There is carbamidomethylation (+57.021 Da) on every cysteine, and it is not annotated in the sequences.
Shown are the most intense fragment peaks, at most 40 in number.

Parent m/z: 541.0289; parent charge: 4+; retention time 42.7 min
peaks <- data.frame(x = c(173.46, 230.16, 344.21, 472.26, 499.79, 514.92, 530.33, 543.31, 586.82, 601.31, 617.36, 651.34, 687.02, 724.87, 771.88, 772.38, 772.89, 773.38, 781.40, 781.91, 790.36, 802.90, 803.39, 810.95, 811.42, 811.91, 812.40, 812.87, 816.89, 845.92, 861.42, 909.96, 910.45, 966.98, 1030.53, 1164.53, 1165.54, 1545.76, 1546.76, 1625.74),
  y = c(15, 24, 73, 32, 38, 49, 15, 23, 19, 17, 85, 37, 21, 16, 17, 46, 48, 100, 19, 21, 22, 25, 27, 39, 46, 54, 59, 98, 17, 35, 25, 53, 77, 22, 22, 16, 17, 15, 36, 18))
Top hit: SKPVTSRPQSSEM(ox)LEQNVK
Certainty: high
Mods: oxidation on M13; Formula: C89H153N27O33S; Monoisotopic mass: 2160.0845 Da; Share of listed intensity explained: 58%; Source protein: NADH dehydrogenase (Ubiquinone) flavoprotein 3 (Ndufv3, Q91WP8); Protein positions: 245-263; Species: Mus musculus; Observed mass: 2160.086 Da; Residues the ladder does not order: S1-T5, R7-Q9, V18-K19
Peak assignments:
230.16	z2
344.21	z3
472.26	z4
601.31	z5
861.42	z7
1164.53	z10
1545.76	z13
773.38	z13++
816.89	z14++
530.33	c5
617.36	c6
499.79	c9++
543.31	c10++
586.82	c11++
651.34	c12++
724.87	c13++
781.40	c14++
845.92	c15++
909.96	c16++
966.98	c17++
1165.54	z10+H
1546.76	z13+H
781.91	c14++ M+1
910.45	c16++ M+1

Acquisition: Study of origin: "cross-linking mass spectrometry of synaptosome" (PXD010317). The biological material was derived from Mus musculus. The sample: run type: fraction series; strain: C57BL/6; material: hippocampus; extract: synaptosome fraction; treatment: DSSO cross-linking; fraction: SCX fraction 19. Proteins were cut into peptides with trypsin. How were the spectra acquired? On LTQ Orbitrap Elite, using ETD.